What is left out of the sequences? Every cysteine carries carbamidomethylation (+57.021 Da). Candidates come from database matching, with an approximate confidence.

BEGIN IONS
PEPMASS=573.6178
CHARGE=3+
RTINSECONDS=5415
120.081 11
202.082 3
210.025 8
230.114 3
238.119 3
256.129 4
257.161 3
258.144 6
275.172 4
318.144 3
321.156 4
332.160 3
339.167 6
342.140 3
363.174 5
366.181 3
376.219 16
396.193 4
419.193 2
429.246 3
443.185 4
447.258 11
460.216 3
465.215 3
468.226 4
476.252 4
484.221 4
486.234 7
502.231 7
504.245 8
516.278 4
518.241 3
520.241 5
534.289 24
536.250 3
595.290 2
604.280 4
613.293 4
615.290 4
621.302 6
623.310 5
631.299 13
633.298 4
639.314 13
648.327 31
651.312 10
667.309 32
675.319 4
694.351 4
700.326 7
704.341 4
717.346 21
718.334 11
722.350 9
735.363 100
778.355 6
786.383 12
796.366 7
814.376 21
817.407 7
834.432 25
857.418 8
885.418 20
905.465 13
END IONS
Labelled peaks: 275.17 y2 | 376.22 y3 | 447.26 y4 | 534.29 y5 | 648.33 y6 | 735.36 y7 | 834.43 y8 | 905.47 y9 | 694.35 y13++ | 332.16 b3 | 419.19 b4 | 520.24 b5 | 667.31 b6 | 814.38 b7 | 885.42 b8 | 257.16 y2-H2O | 258.14 y2-NH3 | 429.25 y4-H2O | 516.28 y5-H2O | 631.30 y6-NH3 | 717.35 y7-H2O | 718.33 y7-NH3 | 817.41 y8-NH3 | 502.23 b5-H2O | 796.37 b7-H2O | 639.31 a6 | 786.38 a7 | 857.42 a8 | 202.08 internal-SN | 230.11 internal-TQ | 238.12 internal-PAS-H2O | 256.13 internal-PAS | 366.18 internal-FFA | 396.19 internal-TFF | 504.25 internal-PASTF | 651.31 internal-PASTFF | 120.08 imm F
Suggested sequence: YPASTFFAVSNSATQK
ID confidence: 0.99
Next best: none
PTMs: none
Cleavages seen: 12 of 15
Protein: Uncharacterized protein (CHLRE_09g398700v5, A0A2K3DCZ6)
Protein positions: 160-175
Taxon: Chlamydomonas reinhardtii
Precursor neutral mass: 1717.832 Da
Order not shown by the fragments: Y1-A3, Q15-K16

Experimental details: Species sampled: Chlamydomonas reinhardtii. Lipid droplets were isolated from nitrogen-starved Chlamydomonas reinhardtii wild type and two abhd1 insertional knockout mutants. Label-free proteomics compares the LD protein composition between the mutants and wild type, with three replicates each. Experimental condition: material: isolated lipid droplets; treatment: nitrogen starvation; genotype: wild type. The peptides come from proteins digested with trypsin. Acquisition was done on Q Exactive HF.